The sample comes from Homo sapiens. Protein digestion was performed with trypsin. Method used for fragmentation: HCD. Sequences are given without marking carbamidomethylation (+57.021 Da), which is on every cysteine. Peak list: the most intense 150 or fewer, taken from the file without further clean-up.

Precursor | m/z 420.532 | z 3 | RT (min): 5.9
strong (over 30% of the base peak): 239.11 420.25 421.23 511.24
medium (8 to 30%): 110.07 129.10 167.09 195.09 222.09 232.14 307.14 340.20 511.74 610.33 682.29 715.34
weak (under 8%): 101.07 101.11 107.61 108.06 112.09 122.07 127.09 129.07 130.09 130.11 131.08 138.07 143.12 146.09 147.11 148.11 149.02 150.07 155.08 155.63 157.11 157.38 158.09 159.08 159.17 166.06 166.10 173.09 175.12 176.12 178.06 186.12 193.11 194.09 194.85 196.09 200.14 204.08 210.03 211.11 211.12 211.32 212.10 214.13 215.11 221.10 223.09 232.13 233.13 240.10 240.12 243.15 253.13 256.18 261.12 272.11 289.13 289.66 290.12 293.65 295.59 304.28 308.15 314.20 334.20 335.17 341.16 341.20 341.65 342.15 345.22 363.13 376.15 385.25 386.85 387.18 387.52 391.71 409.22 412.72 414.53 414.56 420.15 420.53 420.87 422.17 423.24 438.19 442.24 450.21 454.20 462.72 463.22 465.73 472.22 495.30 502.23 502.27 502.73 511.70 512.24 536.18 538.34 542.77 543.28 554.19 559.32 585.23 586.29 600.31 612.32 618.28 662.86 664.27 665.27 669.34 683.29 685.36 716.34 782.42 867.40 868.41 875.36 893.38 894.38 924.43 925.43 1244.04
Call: THPGGKPYDCK (99%)
Molecular formula: C54H82N16O17S
From protein: Zinc finger protein 627 (ZNF627, Q7L945)
Observed mass: 1258.574 Da
Order not shown by the fragments: none
Peak assignments:
101.11  imm. K
110.07  imm. H
127.09  int PG-CO
129.10  y1-H2O
130.09  y1-NH3
130.11  y1-H2O isotope
147.11  y1
148.11  y1 isotope
155.08  int PG
186.12  int GK
211.12  a2
212.10  int PGG
221.10  b2-H2O
233.13  int PY-CO
239.11  b2
240.12  b2 isotope
243.15  int GGK
261.12  int PY
289.13  y2-H2O
289.66  b6++
290.12  y2-NH3
307.14  y2
308.15  y2 isotope
340.20  int PGGK
341.16  y9+++
341.20  int PGGK isotope
341.65  y5++
342.15  y5++ isotope
376.15  int PYD
386.85  y10+++
387.18  y10+++ isotope
387.52  y10+++ 2nd isotope
414.53  precursor-H2O+++
422.17  y3
450.21  b5
454.20  y8-NH3++
462.72  y8++
463.22  y8++ isotope
502.23  y9-H2O++
502.73  y9-NH3++
511.24  y9++
511.74  y9++ isotope
512.24  y9++ 2nd isotope
536.18  int PYDC
585.23  y4
600.31  int PGGKPY
664.27  y5-H2O
665.27  y5-H2O isotope
682.29  y5
683.29  y5 isotope
867.40  y7
868.41  y7 isotope
924.43  y8
925.43  y8 isotope